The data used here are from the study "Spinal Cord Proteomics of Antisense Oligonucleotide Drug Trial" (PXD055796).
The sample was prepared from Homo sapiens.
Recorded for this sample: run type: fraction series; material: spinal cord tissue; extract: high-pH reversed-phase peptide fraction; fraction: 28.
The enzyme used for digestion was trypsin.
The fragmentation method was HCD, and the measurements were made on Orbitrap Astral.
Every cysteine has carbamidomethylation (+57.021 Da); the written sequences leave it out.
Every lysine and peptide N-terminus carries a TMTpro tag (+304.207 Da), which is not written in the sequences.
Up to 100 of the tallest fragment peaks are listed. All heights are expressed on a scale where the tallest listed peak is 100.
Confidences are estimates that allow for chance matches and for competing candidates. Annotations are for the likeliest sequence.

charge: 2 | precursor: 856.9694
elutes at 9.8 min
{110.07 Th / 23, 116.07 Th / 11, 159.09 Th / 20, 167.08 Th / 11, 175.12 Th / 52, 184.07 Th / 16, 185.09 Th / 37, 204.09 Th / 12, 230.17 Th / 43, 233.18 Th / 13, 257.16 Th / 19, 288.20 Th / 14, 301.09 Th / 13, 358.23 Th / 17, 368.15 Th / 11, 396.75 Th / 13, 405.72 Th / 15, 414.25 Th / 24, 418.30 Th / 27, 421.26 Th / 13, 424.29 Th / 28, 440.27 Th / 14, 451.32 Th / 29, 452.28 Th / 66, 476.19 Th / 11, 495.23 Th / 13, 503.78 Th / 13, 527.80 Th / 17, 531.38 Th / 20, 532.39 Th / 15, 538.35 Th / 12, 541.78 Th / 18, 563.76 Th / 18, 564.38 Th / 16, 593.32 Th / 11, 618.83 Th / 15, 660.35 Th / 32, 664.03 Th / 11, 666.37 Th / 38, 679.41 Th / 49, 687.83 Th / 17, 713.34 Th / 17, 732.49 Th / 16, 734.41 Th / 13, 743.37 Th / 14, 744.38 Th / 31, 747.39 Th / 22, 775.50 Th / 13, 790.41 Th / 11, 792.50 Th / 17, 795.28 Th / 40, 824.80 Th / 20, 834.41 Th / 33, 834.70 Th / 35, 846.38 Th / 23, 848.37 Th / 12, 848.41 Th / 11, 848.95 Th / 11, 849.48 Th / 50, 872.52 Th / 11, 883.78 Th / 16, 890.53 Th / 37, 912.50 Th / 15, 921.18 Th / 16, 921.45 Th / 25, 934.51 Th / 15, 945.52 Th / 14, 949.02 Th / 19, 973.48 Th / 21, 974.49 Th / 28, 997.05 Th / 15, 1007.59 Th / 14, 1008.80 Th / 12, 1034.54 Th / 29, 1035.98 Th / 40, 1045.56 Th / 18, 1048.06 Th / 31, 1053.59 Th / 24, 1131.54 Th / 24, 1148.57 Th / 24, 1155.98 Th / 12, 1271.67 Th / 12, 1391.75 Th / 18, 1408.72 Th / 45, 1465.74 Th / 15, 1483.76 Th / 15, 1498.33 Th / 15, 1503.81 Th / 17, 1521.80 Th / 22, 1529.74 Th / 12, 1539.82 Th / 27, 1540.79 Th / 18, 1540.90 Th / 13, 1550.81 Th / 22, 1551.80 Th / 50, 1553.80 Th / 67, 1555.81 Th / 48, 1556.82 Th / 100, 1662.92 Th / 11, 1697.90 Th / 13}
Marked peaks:
175.12: y1
257.16: y2-NH3
424.29: a1
452.28: b1
660.35: y6
679.41: b3
747.39: y7
792.50: b4
834.41: y8
921.45: y9
1034.54: y10
1053.59: b7
1131.54: y11-NH3
1148.57: y11
1521.80: b12-NH3
Possible sequences:
1) FLNLSSSPSMAVR | near certain, 99%
Error: -0.5 ppm
Intensity explained: 21%
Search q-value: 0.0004
Source protein: MMS19 nucleotide excision repair protein homolog (MMS19, Q96T76)
Observed mass: 1711.924 Da
Order taken from the database: P8-V12